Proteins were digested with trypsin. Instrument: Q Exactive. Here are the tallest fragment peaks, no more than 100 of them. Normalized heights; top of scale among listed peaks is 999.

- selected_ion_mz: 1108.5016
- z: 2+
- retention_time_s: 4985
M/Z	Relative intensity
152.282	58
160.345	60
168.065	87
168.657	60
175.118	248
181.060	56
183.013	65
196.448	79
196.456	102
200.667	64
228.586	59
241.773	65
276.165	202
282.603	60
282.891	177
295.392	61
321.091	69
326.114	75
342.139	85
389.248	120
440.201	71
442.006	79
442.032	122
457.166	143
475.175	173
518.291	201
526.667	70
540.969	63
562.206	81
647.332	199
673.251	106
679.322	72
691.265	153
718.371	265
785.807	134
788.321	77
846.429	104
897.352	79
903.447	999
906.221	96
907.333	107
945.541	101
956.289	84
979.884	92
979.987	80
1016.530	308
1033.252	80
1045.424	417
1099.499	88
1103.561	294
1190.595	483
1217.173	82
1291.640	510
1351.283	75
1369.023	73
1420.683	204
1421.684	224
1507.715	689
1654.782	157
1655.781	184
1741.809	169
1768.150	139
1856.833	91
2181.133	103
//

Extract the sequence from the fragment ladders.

Taking the precursor at m/z 1108.5016 with its charge of 2+, we get a neutral mass of 2214.989 Da.

y ions: C-terminus first, starting mass water plus a proton (19.018):
y1 175.118: +156.100 = R
y2 276.165: +101.047 = T
y3 389.248: +113.083 = L/I
y4 518.291: +129.043 = E
y5 647.332: +129.041 = E
y6 718.371: +71.039 = A
y7 846.429: +128.058 = Q
y8 903.447: +57.018 = G
y9 1016.530: +113.083 = L/I
y10 1103.561: +87.031 = S
y11 1190.595: +87.034 = S
y12 1291.640: +101.045 = T
y13 1420.683: +129.043 = E
y14 1507.715: +87.032 = S
y15 1654.782: +147.067 = F
y16 1741.809: +87.027 = S
y17 1856.833: +115.024 = D
Delta (MH+ - last y): 359.16 = a gap, left open

The b-ion series, read from the N-terminus, with a start of 1.007 (one proton):
b? 475.175: +474.168 = a gap, left open
b? 562.206: +87.031 = S

Combined: [gap 359.16]DSFSETSSLGQAEELTR. These steps give only the mass of each gap. L = Leu or Ile.

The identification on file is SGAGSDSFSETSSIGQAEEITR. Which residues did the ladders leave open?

SGAGS weighs 359.144, for the gap of 359.16.
Calculated mass 2214.988 Da; observed 2214.989 Da.

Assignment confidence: 99%
Peak labels: 175.118 -> y1 | 276.165 -> y2 | 342.139 -> b5-H2O | 389.248 -> y3 | 457.166 -> b6-H2O | 475.175 -> b6 | 518.291 -> y4 | 562.206 -> b7 | 647.332 -> y5 | 691.265 -> b8-H2O | 718.371 -> y6 | 846.429 -> y7 | 903.447 -> y8 | 907.333 -> b10-H2O | 1016.530 -> y9 | 1103.561 -> y10 | 1190.595 -> y11 | 1291.640 -> y12 | 1420.683 -> y13 | 1421.684 -> y13 isotope | 1507.715 -> y14 | 1654.782 -> y15 | 1655.781 -> y15 isotope | 1741.809 -> y16 | 1856.833 -> y17